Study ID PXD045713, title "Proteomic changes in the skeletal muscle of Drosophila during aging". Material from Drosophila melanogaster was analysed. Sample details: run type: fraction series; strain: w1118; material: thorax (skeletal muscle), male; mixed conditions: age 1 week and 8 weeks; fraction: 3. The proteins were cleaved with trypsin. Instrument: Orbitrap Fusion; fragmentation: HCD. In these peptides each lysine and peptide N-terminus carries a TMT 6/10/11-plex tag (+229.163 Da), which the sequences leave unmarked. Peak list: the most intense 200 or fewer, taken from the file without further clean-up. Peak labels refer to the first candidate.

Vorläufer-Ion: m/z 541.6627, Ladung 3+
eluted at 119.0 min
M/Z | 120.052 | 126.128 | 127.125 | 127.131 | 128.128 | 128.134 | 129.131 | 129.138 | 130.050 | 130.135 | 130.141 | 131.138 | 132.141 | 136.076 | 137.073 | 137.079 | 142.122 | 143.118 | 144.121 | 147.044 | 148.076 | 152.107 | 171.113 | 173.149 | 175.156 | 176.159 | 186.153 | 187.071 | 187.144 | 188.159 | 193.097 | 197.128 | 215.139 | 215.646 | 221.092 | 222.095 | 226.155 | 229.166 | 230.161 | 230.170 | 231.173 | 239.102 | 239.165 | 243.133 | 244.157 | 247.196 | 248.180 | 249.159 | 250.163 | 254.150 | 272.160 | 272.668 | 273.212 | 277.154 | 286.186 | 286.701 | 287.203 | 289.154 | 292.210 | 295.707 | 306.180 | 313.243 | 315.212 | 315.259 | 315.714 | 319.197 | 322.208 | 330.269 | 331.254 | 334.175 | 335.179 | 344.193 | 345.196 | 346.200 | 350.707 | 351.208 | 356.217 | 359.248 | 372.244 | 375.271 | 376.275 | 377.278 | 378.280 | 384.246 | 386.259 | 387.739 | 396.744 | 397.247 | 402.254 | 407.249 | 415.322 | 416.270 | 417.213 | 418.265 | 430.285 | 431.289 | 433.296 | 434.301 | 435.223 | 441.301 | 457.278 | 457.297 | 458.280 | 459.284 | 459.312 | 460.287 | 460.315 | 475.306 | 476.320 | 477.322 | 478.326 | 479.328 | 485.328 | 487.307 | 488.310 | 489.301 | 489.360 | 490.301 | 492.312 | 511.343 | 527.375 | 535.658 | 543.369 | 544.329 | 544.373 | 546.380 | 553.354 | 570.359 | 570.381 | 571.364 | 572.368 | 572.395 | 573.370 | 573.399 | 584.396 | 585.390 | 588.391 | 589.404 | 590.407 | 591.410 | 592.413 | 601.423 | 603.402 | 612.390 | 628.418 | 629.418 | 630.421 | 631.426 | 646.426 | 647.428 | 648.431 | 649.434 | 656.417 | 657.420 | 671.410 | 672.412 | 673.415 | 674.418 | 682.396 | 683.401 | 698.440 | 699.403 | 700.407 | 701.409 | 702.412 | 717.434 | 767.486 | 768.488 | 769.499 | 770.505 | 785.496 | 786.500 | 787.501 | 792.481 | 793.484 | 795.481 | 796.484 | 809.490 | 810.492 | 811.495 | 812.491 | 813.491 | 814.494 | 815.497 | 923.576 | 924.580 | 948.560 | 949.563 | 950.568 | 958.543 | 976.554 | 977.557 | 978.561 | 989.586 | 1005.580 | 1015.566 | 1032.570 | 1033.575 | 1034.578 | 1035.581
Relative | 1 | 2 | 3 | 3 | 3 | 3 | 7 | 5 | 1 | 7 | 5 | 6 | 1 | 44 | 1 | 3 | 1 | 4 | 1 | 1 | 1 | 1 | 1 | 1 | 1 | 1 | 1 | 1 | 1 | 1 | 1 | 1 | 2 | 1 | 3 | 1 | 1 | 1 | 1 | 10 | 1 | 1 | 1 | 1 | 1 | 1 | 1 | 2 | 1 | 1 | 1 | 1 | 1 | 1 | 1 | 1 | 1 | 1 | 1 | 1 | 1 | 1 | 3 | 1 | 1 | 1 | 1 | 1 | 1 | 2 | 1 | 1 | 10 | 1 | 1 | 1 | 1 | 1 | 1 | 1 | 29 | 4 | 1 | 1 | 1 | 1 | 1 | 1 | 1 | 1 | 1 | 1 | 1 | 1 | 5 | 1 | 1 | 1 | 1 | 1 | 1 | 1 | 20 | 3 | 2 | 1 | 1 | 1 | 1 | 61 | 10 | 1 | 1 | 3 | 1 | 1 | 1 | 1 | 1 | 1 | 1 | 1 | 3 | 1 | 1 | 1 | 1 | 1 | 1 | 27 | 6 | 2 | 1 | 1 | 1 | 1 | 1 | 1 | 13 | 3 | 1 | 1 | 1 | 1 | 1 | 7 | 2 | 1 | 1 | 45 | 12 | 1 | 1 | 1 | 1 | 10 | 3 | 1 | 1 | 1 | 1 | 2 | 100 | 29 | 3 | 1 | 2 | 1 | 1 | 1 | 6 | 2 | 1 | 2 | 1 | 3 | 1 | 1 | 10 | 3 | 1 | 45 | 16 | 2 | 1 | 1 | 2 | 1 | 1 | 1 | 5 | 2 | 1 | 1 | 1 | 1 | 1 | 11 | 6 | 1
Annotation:
y_1+ 376.275
y_2+ 477.322
y_2++ 239.165
y_3+ 590.407
y_3++ 295.707
y_4+ 647.428
y_5+ 810.492
y_6+ 923.576
b_1+ 345.196
b_2+ 458.280
b_3+ 571.364
b_4+ 700.407
b_5+ 813.491
b_6+ 976.554
b_7+ 1033.575
y_1-NH3+ 359.248
y_2-H2O+ 459.312
y_2-H2O++ 230.161
y_3-H2O+ 572.395
y_3-H2O++ 286.701
y_4-H2O+ 629.418
y_4-H2O++ 315.212
y_5-H2O+ 792.481
y_5-H2O++ 396.744
b_3-H2O+ 553.354
b_4-H2O+ 682.396
b_5-H2O+ 795.481
b_6-H2O+ 958.543
b_7-H2O+ 1015.566
a_2+ 430.285
a_3+ 543.369
a_4+ 672.412
a_5+ 785.496
a_6+ 948.560
a_7+ 1005.580
parent-H2O+++ 535.658
int. GL-CO 143.118
int. GL 171.113
int. LT-CO 187.144
int. YG-CO 193.097
int. LT-H2O 197.128
int. LT 215.139
int. YG 221.092
int. LE 243.133
int. LY-CO 249.159
int. GLT-H2O 254.150
int. GLT 272.160
int. LY 277.154
int. LYG 334.175
int. ILE 356.217
int. YGLT 435.223
imm Y 136.076
intact tag 230.170
reporter 126.128
reporter 127.125
reporter 127.131
reporter 128.128
reporter 128.134
reporter 129.131
reporter 129.138
reporter 130.135
reporter 130.141
reporter 131.138
reporter M+1 132.141
imm Y M+1 137.079
int. GL-CO M+1 144.121
int. YG M+1 222.095
intact tag M+1 231.173
int. LY-CO M+1 250.163
y_3-H2O++ M+1 287.203
y_4-H2O++ M+1 315.714
int. LYG M+1 335.179
b_1+ M+1 346.200
y_1+ M+1 377.278
y_1+ M+2 378.280
y_5-H2O++ M+1 397.247
a_2+ M+1 431.289
b_2+ M+1 459.284
b_2+ M+2 460.287
y_2-H2O+ M+1 460.315
y_2+ M+1 478.326
y_2+ M+2 479.328
a_3+ M+1 544.373
b_3+ M+1 572.368
b_3+ M+2 573.370
y_3-H2O+ M+1 573.399
y_3+ M+1 591.410
y_3+ M+2 592.413
y_4-H2O+ M+1 630.421
y_4-H2O+ M+2 631.426
y_4+ M+1 648.431
y_4+ M+2 649.434
a_4+ M+1 673.415
a_4+ M+2 674.418
b_4-H2O+ M+1 683.401
b_4+ M+1 701.409
b_4+ M+2 702.412
a_5+ M+1 786.500
a_5+ M+2 787.501
y_5-H2O+ M+1 793.484
b_5-H2O+ M+1 796.484
y_5+ M+1 811.495
y_5+ M+2 812.491
b_5+ M+1 814.494
b_5+ M+2 815.497
y_6+ M+1 924.580
a_6+ M+1 949.563
a_6+ M+2 950.568
b_6+ M+1 977.557
b_6+ M+2 978.561
b_7+ M+1 1034.578
b_7+ M+2 1035.581
Candidate peptides:
1) DILELYGLTK: very strong
PTMs: only the fixed ones | Calculated mass: 1621.9697 Da | Intensity explained: 95% | Bond coverage: 9 of 9 | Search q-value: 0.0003 | From protein: Tetratricopeptide repeat protein 19 homolog, mitochondrial (Ttc19, Q8SYD0) | Observed mass: 1621.966 Da | Order not shown by the fragments: none